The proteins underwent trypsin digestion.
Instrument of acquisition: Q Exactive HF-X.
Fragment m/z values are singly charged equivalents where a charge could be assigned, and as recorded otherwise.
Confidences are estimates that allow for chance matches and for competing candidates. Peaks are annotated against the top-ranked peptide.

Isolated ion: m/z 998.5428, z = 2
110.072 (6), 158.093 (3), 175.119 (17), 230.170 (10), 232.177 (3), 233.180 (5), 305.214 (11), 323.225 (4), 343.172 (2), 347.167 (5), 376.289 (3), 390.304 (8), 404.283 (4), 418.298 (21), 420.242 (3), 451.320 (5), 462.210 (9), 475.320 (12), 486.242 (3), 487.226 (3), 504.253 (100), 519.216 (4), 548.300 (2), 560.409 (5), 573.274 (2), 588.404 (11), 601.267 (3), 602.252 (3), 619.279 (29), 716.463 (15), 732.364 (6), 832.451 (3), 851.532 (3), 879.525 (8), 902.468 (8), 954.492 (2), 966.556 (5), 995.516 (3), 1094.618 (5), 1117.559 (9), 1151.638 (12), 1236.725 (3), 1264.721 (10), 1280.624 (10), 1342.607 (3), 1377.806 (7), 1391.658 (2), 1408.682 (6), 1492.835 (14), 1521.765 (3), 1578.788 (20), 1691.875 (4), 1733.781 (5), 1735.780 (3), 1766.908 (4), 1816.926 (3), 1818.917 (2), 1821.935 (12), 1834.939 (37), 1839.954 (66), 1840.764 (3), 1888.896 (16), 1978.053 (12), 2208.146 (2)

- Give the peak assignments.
  y1 at 175.119 | y5 at 504.253 | y6 at 619.279 | y7 at 732.364 | y9 at 902.468 | y11 at 1117.559 | y12 at 1280.624 | y13 at 1408.682 | y14 at 1521.765 | y15 at 1578.788 | b1 at 418.298 | b2 at 475.320 | b3 at 588.404 | b4 at 716.463 | b5 at 879.525 | b6 at 966.556 | b7 at 1094.618 | b8 at 1151.638 | b9 at 1264.721 | b10 at 1377.806 | b11 at 1492.835 | y1-NH3 at 158.093 | y3-NH3 at 343.172 | y5-H2O at 486.242 | y5-NH3 at 487.226 | y6-H2O at 601.267 | y6-NH3 at 602.252 | y13-NH3 at 1391.658 | a1 at 390.304 | a3 at 560.409 | a5 at 851.532 | a9 at 1236.725 | whole tag at 305.214

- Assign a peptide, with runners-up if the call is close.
  [+304.2071]-LGLQYSQGIIN[+0.9840]GSNAR (secure, 99%)

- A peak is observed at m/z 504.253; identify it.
  The ion y5 accounts for m/z 504.253: the last 5 residues (GSNAR), charge 1+.

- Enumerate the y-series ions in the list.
  y1, y5, y6, y7, y9, y11, y12, y13, y14 and y15.

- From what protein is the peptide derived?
  Translation initiation factor eIF2B subunit delta (EIF2B4, A0A9F5IG02), residues 200 to 215.

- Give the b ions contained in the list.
  b1, b2, b3, b4, b5, b6, b7, b8, b9, b10 and b11.